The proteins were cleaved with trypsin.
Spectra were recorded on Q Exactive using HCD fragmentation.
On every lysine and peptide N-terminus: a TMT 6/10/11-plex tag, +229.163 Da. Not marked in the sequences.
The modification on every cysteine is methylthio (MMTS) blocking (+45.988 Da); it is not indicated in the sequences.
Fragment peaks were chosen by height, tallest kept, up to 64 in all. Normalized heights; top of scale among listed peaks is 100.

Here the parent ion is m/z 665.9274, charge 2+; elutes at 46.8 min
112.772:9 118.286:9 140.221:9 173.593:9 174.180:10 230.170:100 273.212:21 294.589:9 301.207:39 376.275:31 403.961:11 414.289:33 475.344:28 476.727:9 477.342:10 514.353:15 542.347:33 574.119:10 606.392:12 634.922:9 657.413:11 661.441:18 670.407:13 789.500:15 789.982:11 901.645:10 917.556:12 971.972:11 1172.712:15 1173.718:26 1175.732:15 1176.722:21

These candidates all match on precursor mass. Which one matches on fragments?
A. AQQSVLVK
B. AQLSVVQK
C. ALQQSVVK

C; ALQQSVVK.

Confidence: 99%
What each peak is: 230.170 tag ion | 273.212 a1 | 301.207 b1 | 376.275 y1 | 414.289 b2 | 475.344 y2 | 514.353 a3 | 542.347 b3 | 657.413 prec-NH3²⁺ | 661.441 y4 | 670.407 b4 | 789.500 y5 | 917.556 y6